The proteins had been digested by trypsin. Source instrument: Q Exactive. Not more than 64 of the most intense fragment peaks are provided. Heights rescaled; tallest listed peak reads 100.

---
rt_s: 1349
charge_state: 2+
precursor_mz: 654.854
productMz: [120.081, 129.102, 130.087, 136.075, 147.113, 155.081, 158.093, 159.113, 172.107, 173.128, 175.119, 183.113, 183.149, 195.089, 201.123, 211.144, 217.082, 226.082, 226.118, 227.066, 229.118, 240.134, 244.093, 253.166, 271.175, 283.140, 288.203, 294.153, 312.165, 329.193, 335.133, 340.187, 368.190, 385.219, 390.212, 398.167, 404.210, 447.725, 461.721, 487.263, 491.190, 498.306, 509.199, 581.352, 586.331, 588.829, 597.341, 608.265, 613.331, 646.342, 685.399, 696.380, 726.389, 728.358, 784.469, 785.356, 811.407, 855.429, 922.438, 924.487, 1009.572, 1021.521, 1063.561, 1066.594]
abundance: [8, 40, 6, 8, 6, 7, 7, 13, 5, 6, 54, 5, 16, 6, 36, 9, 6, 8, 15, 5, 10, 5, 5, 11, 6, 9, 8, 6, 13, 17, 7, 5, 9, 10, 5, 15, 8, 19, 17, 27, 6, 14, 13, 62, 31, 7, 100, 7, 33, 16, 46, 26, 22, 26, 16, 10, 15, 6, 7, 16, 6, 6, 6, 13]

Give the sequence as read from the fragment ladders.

Precursor record: m/z 654.854 | charge 2+ | neutral mass 1307.693 Da.

y series | from C-terminus | start H2O + H+ (19.018):
y1 175.119: +156.101 = R
y2 288.203: +113.084 = L/I
y? 581.352: +293.149 = maybe H + R; order not shown
y? 696.380: +115.028 = D
y? 811.407: +115.027 = D
y? 924.487: +113.080 = L/I
Going from the last y ion to the whole peptide (MH+): 384.21 = an unassigned stretch

b series | from N-terminus | start H+ (1.007):
b2 229.118: +228.111 = maybe D + L/I, or E + V, or M + P; order not shown
b3 385.219: +156.101 = R
b4 498.306: +113.087 = L/I
b5 613.331: +115.025 = D
b6 728.358: +115.027 = D
b8 922.438: +194.080 = maybe G + H; order not shown
(MH+ - H2O) less the final b ion: 368.25 = an unassigned stretch

Across the two ladders, b 922.438 to the complement of y 288.203: 99.07 = V

Partial sequence: <gap 228.111>RLDD<gap 194.080>VLR. I and L are not distinguished.

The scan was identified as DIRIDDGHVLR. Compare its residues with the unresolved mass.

DI weighs 228.111, for the gap of 228.111.
GH weighs 194.080, for the gap of 194.080.
Total: 1307.695 Da calculated, 1307.693 Da from the precursor.

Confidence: very high
Explained peaks: 175.12 y1; 288.20 y2; 581.35 y5; 696.38 y6; 811.41 y7; 924.49 y8; 597.34 y10++; 229.12 b2; 385.22 b3; 498.31 b4; 613.33 b5; 728.36 b6; 922.44 b8; 461.72 b8++; 158.09 y1-NH3; 271.18 y2-NH3; 1063.56 y9-NH3; 588.83 y10-NH3++; 368.19 b3-NH3; 201.12 a2; 646.34 parent-NH3++; 195.09 internal-GH